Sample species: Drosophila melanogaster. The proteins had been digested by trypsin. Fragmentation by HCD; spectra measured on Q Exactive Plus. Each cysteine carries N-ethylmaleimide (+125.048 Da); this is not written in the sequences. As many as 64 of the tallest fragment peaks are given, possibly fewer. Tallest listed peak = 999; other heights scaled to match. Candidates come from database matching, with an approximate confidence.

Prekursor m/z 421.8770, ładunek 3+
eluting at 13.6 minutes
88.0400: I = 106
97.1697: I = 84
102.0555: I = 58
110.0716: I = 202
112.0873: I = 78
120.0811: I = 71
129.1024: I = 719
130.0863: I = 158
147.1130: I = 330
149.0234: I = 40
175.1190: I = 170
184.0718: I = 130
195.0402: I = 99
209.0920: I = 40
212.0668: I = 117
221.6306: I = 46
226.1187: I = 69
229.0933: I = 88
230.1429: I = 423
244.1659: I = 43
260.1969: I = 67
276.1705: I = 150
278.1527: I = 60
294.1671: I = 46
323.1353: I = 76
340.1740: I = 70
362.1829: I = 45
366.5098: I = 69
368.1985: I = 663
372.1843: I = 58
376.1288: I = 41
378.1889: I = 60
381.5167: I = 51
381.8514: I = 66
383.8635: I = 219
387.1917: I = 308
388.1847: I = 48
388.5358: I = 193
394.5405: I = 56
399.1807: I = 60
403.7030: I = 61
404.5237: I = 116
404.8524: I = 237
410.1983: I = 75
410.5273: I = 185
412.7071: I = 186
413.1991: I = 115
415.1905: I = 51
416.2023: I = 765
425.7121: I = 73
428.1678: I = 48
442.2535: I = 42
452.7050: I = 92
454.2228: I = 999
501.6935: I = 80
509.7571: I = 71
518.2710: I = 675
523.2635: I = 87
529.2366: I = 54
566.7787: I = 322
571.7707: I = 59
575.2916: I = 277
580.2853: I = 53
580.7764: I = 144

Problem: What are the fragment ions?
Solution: 175.1190 = y1 +R | 230.1429 = y3^2+ +QR | 368.1985 = y5^2+ +FE | 425.7121 = y6^2+ +D | 454.2228 = y7^2+ +G | 518.2710 = y8^2+ +K | 575.2916 = y9^2+ +N | 383.8635 = y9^3+ | 229.0933 = b2 +NN | 529.2366 = b5 +KGD | 442.2535 = y3-17 | 221.6306 = y3-17^2+ | 509.7571 = y8-17^2+ | 566.7787 = y9-17^2+ | 212.0668 = b2-17 | 416.2023 = p-17^3+ | 415.1905 = int. NKGD | 88.0400 = imm. D | 102.0555 = imm. E | 112.0873 = imm. R-17 | 120.0811 = imm. F

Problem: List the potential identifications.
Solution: NNKGDFEQRR
Reliability: 0.99